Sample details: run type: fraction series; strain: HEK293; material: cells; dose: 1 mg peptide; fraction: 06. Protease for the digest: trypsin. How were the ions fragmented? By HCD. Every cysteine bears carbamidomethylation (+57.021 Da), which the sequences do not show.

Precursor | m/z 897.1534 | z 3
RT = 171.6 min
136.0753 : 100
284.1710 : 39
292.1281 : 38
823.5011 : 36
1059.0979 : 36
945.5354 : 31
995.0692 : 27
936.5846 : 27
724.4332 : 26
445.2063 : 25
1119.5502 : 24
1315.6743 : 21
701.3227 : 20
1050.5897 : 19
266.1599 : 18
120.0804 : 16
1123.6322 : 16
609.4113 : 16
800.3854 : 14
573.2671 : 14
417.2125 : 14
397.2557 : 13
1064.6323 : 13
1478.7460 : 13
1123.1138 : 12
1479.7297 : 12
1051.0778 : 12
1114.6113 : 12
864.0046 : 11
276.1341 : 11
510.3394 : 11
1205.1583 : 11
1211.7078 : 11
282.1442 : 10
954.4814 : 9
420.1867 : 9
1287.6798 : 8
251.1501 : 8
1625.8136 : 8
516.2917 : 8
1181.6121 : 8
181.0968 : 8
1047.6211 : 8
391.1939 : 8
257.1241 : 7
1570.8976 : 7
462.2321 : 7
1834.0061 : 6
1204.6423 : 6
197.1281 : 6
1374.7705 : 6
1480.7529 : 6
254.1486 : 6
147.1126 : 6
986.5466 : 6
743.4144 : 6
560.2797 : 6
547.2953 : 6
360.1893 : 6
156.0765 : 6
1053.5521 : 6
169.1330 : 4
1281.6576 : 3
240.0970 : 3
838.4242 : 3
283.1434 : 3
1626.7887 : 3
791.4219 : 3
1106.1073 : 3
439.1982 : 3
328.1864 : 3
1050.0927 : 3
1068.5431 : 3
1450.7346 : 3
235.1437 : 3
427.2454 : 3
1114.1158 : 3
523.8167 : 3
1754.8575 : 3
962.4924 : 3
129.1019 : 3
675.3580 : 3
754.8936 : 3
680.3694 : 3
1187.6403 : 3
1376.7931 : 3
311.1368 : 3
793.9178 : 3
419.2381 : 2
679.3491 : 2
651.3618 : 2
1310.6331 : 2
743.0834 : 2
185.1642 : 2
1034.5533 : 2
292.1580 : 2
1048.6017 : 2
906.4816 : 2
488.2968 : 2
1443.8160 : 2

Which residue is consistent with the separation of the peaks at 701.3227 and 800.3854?
The gap equals 99.0627 and corresponds to valine (V), which has a residue mass of 99.0684.

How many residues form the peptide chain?
It contains 22 residues.

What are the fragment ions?
- 120.0804: immonium F
- 129.1019: y(1)-H2O
- 136.0753: immonium Y
- 147.1126: y(1)
- 169.1330: PV-CO internal
- 197.1281: PV internal
- 251.1501: LH internal
- 254.1486: a(3)
- 257.1241: QQ internal
- 266.1599: y(2)-H2O
- 276.1341: FQ internal
- 282.1442: b(3)
- 283.1434: YF-CO internal
- 284.1710: y(2)
- 292.1281: YQ internal
- 311.1368: YF internal
- 328.1864: LVD internal
- 360.1893: PVY internal
- 391.1939: VYQ internal
- 397.2557: y(3)
- 417.2125: a(4)
- 419.2381: VYR internal
- 420.1867: YQQ internal
- 439.1982: YFQ internal
- 445.2063: b(4)
- 462.2321: AVYQ internal
- 510.3394: y(4)
- 516.2917: VYRP internal
- 523.8167: y(9)-H2O++
- 547.2953: QVYR internal
- 560.2797: b(9)++
- 573.2671: b(5)
- 609.4113: y(5)
- 701.3227: b(6)
- 724.4332: y(6)
- 800.3854: b(7)
- 823.5011: y(7)
- 864.0046: y(14)++
- 936.5846: y(8)
- 945.5354: y(15)++
- 986.5466: y(16)-NH3++
- 995.0692: y(16)++
- 1047.6211: y(9)-NH3
- 1050.0927: y(17)-H2O++
- 1050.5897: y(17)-NH3++
- 1059.0979: y(17)++
- 1064.6323: y(9)
- 1114.1158: y(18)-H2O++
- 1114.6113: y(18)-NH3++
- 1119.5502: b(9)
- 1123.1138: y(18)++
- 1204.6423: y(19)++
- 1211.7078: y(10)
- 1287.6798: a(11)
- 1315.6743: b(11)
- 1374.7705: y(11)
- 1450.7346: a(12)
- 1478.7460: b(12)
- 1570.8976: y(13)
- 1625.8136: b(13)

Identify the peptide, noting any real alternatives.
[Gln->pyro-Glu]-QAVYQQVYRPVYFQLVDVLLHK, 99%

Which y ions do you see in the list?
y1, y2, y3, y4, y5, y6, y7, y8, y9, y10, y11, y13, y14, y15, y16, y17, y18 and y19.